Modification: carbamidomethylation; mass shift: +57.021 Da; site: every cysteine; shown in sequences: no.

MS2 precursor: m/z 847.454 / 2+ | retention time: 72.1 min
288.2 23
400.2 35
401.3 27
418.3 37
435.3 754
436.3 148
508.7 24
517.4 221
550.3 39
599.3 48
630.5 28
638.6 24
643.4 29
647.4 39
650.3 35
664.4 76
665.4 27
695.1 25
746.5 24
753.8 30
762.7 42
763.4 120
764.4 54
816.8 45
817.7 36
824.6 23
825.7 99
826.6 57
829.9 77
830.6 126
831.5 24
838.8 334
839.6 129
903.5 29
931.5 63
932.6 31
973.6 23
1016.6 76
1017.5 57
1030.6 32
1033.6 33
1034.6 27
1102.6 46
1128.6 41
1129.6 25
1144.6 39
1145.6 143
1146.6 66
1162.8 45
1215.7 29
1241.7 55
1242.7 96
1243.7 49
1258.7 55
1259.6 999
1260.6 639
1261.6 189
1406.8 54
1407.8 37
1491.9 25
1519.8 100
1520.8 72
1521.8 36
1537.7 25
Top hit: LGTFLENRVNDFLR, very high
Theoretical neutral mass: 1692.8948 Da
Matched intensity: 77%
Cleavages seen: 9 of 13
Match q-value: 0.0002
Taxon: Homo sapiens
Measured neutral mass: 1692.893 Da
What each peak is: 1259.6 -> b11; 435.3 -> y3; 1260.6 -> b11 isotope; 838.8 -> parent-H2O^2; 517.4 -> y8^2; 436.3 -> y3 isotope; 1145.6 -> y9-NH3; 763.4 -> y6; 1519.8 -> b13; 1242.7 -> b11-NH3; 1016.6 -> y8-NH3; 664.4 -> y5; 1520.8 -> b13 isotope; 1146.6 -> y9-NH3 isotope; 931.5 -> b8; 1017.5 -> y8-NH3 isotope; 1241.7 -> b11-H2O; 1258.7 -> y10-NH3; 1406.8 -> b12; 764.4 -> y6 isotope; 1243.7 -> b11-NH3 isotope; 1162.8 -> y9; 550.3 -> y4; 647.4 -> y5-NH3; 418.3 -> y3-NH3; 1407.8 -> b12 isotope; 1033.6 -> y8; 1030.6 -> b9; 932.6 -> b8 isotope; 903.5 -> a8; 643.4 -> b6-H2O; 1034.6 -> y8 isotope; 665.4 -> y5 isotope; 1491.9 -> a13; 638.6 -> y10^2; 288.2 -> y2

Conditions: Digested with trypsin. Fragmentation was carried out by CID, with LTQ Orbitrap Elite as the instrument. Fragment masses are of low resolution, good to about 0.5 m/z.